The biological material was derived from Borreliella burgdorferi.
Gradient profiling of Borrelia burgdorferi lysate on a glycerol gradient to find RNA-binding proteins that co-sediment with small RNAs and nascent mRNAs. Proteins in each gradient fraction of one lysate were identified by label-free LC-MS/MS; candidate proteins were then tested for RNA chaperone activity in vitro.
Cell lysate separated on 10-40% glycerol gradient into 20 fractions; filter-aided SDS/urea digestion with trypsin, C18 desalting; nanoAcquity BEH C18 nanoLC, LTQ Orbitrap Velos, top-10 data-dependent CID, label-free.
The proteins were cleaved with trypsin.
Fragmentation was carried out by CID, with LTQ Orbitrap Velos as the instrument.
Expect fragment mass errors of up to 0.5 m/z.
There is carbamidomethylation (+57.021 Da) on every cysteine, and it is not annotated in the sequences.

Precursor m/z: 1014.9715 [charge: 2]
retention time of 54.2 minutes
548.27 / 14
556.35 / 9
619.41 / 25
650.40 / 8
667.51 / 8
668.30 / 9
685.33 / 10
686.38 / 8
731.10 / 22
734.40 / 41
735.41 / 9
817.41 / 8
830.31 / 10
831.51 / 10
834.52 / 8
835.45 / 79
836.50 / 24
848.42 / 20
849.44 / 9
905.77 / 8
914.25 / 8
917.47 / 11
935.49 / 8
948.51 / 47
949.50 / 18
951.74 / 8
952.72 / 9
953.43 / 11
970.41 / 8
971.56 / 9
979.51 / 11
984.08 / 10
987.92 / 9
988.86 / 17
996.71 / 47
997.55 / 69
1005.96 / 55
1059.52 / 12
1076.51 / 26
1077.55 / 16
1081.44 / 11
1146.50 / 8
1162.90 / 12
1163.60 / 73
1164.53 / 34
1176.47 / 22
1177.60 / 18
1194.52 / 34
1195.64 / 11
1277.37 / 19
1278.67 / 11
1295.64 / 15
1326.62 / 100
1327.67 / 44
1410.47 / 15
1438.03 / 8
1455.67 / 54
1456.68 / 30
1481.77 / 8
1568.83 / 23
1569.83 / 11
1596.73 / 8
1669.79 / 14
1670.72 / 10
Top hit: SNGTTLEYSQITDADNATK
Confidence in the match: 0.99
Formula: C83H133N23O36; Precursor mass error: +0.0 ppm; Explained intensity: 70%; Organism: Borreliella burgdorferi; Order not fixed by the main ion series: N2-T4, N16-K19
Ions assigned: 548.27 [y5] | 556.35 [b6-H2O] | 619.41 [y6] | 685.33 [b7-H2O] | 734.40 [y7] | 735.41 [y7 M+1] | 817.41 [y8-H2O] | 835.45 [y8] | 836.50 [y8 M+1] | 848.42 [b8-H2O] | 935.49 [b9-H2O] | 948.51 [y9] | 949.50 [y9 M+1] | 953.43 [b9] | 971.56 [y18++] | 1005.96 [p-H2O++] | 1059.52 [y10-NH3] | 1076.51 [y10] | 1077.55 [y10 M+1] | 1081.44 [b10] | 1163.60 [y11] | 1164.53 [y11 M+1] | 1194.52 [b11] | 1195.64 [b11 M+1] | 1278.67 [b12-NH3] | 1295.64 [b12] | 1326.62 [y12] | 1327.67 [y12 M+1] | 1455.67 [y13] | 1456.68 [y13 M+1] | 1481.77 [b14] | 1568.83 [y14] | 1569.83 [y14 M+1] | 1596.73 [b15] | 1669.79 [y15] | 1670.72 [y15 M+1]